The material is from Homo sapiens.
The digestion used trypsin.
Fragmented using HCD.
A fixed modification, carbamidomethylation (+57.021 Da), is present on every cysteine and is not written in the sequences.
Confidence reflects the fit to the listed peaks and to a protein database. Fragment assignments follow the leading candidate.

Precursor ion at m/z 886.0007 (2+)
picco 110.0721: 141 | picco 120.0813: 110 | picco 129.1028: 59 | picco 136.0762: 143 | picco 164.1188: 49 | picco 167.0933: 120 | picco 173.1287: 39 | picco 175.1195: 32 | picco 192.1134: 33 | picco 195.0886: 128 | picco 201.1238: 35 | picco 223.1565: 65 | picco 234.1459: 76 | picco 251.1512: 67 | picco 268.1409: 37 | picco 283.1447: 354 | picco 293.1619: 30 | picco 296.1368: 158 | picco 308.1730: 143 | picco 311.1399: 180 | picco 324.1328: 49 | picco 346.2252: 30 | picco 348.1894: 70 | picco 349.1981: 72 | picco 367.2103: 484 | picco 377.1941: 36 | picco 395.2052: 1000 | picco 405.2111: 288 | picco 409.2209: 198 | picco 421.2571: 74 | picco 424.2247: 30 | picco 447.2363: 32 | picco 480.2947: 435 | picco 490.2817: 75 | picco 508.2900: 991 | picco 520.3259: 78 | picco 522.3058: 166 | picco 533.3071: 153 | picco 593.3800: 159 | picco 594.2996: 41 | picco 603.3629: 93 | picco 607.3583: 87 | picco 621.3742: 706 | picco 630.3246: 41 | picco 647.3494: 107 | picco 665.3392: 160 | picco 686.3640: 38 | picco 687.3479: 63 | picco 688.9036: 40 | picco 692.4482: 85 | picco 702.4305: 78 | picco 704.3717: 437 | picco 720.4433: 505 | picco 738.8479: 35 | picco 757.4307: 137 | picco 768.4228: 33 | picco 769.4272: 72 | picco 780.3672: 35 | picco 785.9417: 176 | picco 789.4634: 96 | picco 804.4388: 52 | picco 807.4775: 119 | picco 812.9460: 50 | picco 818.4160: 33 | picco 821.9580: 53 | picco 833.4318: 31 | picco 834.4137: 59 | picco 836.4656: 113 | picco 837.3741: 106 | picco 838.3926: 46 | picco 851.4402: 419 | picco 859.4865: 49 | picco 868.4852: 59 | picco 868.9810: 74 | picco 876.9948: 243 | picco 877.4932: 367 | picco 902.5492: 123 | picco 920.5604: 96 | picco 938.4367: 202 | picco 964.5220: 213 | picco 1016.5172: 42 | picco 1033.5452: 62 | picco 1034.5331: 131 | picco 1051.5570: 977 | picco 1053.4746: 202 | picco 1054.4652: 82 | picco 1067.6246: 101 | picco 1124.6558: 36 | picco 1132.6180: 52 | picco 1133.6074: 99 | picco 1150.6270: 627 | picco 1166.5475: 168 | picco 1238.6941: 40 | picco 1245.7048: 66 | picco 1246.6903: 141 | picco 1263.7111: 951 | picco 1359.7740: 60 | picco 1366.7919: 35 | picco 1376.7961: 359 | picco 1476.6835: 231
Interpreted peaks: y2 at 234.1459 | y3 at 348.1894 | y4 at 405.2111 | y5 at 533.3071 | y6 at 647.3494 | y7 at 704.3717 | y8 at 851.4402 | y9 at 964.5220 | y10 at 1051.5570 | y11 at 1150.6270 | y12 at 1263.7111 | y13 at 1376.7961 | y13(2+) at 688.9036 | y14(2+) at 757.4307 | y15(2+) at 785.9417 | y16(2+) at 836.4656 | b2 at 201.1238 | b4 at 395.2052 | b5 at 508.2900 | b6 at 621.3742 | b7 at 720.4433 | b8 at 807.4775 | b9 at 920.5604 | b10 at 1067.6246 | b11 at 1124.6558 | b12 at 1238.6941 | b13 at 1366.7919 | b15(2+) at 769.4272 | b16(2+) at 812.9460 | y1-18 at 129.1028 | y6-17 at 630.3246 | y7-18 at 686.3640 | y7-17 at 687.3479 | y8-18 at 833.4318 | y8-17 at 834.4137 | y10-18 at 1033.5452 | y10-17 at 1034.5331 | y11-18 at 1132.6180 | y11-17 at 1133.6074 | y12-18 at 1245.7048 | y12-17 at 1246.6903 | y13-17 at 1359.7740 | b4-18 at 377.1941 | b5-18 at 490.2817 | b6-18 at 603.3629 | b7-18 at 702.4305 | b8-18 at 789.4634 | b9-18 at 902.5492 | b16-17(2+) at 804.4388 | a2 at 173.1287 | a4 at 367.2103 | a5 at 480.2947 | a6 at 593.3800 | a7 at 692.4482 | parent-18(2+) at 876.9948 | parent-17(2+) at 877.4932 | internal GH-28 at 167.0933 | internal GH at 195.0886 | internal HI-28 at 223.1565 | internal HI at 251.1512 | internal TGH at 296.1368 | internal GHI at 308.1730 | internal TGHI at 409.2209 | internal GHIL at 421.2571 | internal FGNK at 447.2363 | Imm-H at 110.0721 | Imm-F at 120.0813
Best candidate: VTGHILVSLFGNKGNSK, probability 99%
PTMs: none
Matched intensity: 82%
Bond coverage: 16 of 16
Source protein: Pancreatic triacylglycerol lipase (PNLIP, P16233)
Location: 368-384
Taxon: Homo sapiens